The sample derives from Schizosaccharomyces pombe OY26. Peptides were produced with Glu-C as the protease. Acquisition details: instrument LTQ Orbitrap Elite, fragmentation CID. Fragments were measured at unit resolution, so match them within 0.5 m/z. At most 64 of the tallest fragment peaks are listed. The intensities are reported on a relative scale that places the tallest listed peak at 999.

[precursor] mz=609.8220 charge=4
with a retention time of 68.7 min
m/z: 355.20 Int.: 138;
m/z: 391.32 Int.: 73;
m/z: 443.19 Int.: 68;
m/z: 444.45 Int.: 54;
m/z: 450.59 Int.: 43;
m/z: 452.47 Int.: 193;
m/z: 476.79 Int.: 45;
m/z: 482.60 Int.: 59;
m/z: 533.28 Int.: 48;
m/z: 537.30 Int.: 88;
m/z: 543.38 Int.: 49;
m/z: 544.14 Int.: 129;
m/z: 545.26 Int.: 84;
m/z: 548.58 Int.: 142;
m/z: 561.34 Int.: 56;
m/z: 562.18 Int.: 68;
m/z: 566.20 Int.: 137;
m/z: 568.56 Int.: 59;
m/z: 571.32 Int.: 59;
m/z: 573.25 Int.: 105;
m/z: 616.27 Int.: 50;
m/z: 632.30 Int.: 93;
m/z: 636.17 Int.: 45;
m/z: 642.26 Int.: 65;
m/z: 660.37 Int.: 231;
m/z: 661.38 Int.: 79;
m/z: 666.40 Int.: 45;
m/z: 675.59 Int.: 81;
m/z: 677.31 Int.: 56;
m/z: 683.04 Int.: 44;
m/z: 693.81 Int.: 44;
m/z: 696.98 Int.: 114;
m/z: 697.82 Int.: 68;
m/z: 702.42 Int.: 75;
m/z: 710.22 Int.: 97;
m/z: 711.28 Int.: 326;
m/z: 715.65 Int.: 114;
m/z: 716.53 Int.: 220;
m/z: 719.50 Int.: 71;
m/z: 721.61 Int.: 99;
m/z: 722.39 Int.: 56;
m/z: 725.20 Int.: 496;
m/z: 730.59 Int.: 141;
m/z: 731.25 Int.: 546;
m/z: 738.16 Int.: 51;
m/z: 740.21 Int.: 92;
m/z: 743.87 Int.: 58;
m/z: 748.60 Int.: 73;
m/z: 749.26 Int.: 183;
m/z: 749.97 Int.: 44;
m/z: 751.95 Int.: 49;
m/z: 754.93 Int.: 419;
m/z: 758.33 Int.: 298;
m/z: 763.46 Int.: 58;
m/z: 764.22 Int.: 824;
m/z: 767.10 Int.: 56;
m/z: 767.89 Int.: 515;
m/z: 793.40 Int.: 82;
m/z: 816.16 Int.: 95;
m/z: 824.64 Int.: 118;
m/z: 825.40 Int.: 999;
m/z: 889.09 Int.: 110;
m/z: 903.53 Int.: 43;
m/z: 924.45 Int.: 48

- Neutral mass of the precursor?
  Multiplying (m/z − 1.00728) by 4 gives a neutral mass of 2435.259 Da.

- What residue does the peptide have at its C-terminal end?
  E = glutamate.

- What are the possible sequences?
  RYAPTAKDLASRDVVSRAMTVE
Match confidence: very high

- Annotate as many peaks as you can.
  {"391.32": "b3", "452.47": "b8^2", "571.32": "b5-H2O", "632.30": "y11^2 or a6", "660.37": "b6", "661.38": "b6 M+1", "675.59": "y12^2", "711.28": "y13^2", "764.22": "b14-H2O^2 or b21^3", "767.89": "y14^2", "793.40": "y7", "825.40": "y15^2", "889.09": "y16^2", "903.53": "b8", "924.45": "y17^2"}

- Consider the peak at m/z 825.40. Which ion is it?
  Peak m/z 825.40 -> y15^2: the last 15 residues (DLASRDVVSRAMTVE), charge 2+.